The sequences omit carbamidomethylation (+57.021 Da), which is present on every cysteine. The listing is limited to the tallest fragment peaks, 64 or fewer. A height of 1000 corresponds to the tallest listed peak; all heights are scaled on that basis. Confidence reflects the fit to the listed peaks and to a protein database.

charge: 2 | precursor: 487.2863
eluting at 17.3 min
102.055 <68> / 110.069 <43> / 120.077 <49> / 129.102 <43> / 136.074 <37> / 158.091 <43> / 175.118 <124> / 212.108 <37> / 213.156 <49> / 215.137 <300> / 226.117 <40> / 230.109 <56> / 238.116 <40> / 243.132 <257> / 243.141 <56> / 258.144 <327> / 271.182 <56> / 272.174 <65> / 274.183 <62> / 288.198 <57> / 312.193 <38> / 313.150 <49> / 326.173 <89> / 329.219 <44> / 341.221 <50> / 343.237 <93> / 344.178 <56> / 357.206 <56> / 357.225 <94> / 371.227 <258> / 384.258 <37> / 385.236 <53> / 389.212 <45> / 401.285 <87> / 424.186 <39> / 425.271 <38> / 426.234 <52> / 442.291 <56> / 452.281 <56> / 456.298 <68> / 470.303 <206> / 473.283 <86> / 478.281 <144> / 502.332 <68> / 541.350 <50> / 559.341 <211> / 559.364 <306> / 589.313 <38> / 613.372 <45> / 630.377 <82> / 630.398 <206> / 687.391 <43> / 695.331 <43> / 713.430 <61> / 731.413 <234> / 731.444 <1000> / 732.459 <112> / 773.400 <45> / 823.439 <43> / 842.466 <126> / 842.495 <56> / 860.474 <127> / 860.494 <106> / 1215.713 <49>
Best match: LETAGTLLR, high
Modifications: none | Precursor mass error: -2.4 ppm | Order taken from the database: none
Peak labels:
731.444 → y7
559.364 → y5
215.137 → a2
243.132 → b2
630.398 → y6
478.281 → prec-H2O²⁺
860.474 → y8
842.466 → y8-H2O
175.118 → y1
357.225 → y7-H2O²⁺
326.173 → b3-H2O
401.285 → y3
102.055 → immonium E
502.332 → y4
713.430 → y7-H2O
288.198 → y2
271.182 → y2-NH3
344.178 → b3
541.350 → y5-H2O
613.372 → y6-NH3
158.091 → y1-NH3
384.258 → y3-NH3

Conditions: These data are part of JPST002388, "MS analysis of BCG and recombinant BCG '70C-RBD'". Experimental condition: organism: Mycobacterium bovis BCG; medium: Sauton medium; extract: SDS-PAGE gel band, in-gel trypsin digest. Digest: trypsin. The measurements were made on TripleTOF 5600.